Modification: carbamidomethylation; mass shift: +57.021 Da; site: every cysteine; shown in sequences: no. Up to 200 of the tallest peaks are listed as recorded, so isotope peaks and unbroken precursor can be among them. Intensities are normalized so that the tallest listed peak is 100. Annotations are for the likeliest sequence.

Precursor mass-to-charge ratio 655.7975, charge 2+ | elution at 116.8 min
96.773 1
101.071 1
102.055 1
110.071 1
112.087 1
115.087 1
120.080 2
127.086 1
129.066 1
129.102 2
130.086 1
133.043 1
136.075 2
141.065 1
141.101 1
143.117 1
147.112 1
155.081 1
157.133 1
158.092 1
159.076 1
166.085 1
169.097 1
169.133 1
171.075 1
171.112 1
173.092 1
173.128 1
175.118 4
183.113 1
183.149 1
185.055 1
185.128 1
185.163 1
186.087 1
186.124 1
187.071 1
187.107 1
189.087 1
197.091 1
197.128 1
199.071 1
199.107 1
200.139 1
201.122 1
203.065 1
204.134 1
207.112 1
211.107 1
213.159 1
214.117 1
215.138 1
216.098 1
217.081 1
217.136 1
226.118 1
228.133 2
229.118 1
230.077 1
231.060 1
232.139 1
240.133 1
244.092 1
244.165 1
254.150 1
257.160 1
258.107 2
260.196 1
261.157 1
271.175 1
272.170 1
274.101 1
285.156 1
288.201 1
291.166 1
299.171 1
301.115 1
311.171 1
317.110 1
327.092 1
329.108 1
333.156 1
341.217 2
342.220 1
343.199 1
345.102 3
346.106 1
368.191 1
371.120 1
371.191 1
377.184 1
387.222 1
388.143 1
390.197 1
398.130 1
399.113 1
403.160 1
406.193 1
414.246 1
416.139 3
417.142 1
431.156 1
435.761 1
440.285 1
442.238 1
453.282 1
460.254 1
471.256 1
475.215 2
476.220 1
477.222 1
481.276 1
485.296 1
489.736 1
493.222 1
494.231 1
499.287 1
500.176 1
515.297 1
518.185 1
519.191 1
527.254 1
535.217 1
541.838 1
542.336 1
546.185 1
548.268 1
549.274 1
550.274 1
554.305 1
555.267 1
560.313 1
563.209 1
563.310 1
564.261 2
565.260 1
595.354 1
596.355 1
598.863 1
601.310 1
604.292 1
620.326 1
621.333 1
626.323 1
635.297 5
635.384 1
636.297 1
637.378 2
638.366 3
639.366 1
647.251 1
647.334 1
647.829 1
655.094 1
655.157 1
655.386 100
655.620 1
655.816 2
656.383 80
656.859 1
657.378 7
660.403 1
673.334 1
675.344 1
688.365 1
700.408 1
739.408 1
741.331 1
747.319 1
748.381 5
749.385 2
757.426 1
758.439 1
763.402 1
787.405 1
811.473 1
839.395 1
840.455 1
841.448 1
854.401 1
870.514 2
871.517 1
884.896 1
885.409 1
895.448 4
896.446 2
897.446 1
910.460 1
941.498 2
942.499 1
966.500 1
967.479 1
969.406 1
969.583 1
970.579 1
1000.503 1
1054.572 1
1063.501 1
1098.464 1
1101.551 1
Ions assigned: 147.112 [y1 +K]; 204.134 [y2 +G]; 291.166 [y3 +S]; 406.193 [y4 +D]; 493.222 [y5 +S]; 564.261 [y6 +A]; 635.297 [y7 +A]; 748.381 [y8 +L]; 895.448 [y9 +F]; 231.060 [b2 +DD]; 345.102 [b3 +N]; 416.139 [b4 +A]; 563.209 [b5 +F]; 129.102 [y1-H2O]; 130.086 [y1-NH3]; 186.124 [y2-H2O]; 187.107 [y2-NH3]; 475.215 [y5-H2O]; 1063.501 [y11-NH3]; 327.092 [b3-H2O]; 398.130 [b4-H2O]; 399.113 [b4-NH3]; 546.185 [b5-NH3]; 203.065 [a2]; 317.110 [a3]; 388.143 [a4]; 274.101 [internal ASD]; 301.115 [internal DNA]; 333.156 [internal NAF]; 120.080 [imm(F)]; 346.106 [b3 13C]; 417.142 [b4 13C]; 476.220 [y5-H2O 13C]; 565.260 [y6 13C]; 636.297 [y7 13C]; 749.385 [y8 13C]; 896.446 [y9 13C]; 897.446 [y9 13C2]
Best match: DDNAFLAASDSGK
Conf.: confident
Runners-up: none close
PTMs: none
Calculated mass: 1309.5786 Da
Precursor mass error: +1.4 ppm
Intensity explained: 15%
Cleavages seen: 11 of 12
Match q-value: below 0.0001
Observed mass: 1309.580 Da
Residues whose order the peaks leave open: none

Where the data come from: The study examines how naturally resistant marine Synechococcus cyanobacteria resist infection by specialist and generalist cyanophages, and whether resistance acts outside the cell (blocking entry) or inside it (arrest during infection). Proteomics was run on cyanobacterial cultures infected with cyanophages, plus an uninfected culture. Sample conditions: organism: Synechococcus; treatment: cyanophage infection. The proteins had been digested by trypsin. Instrument: Q Exactive (fragmentation by HCD).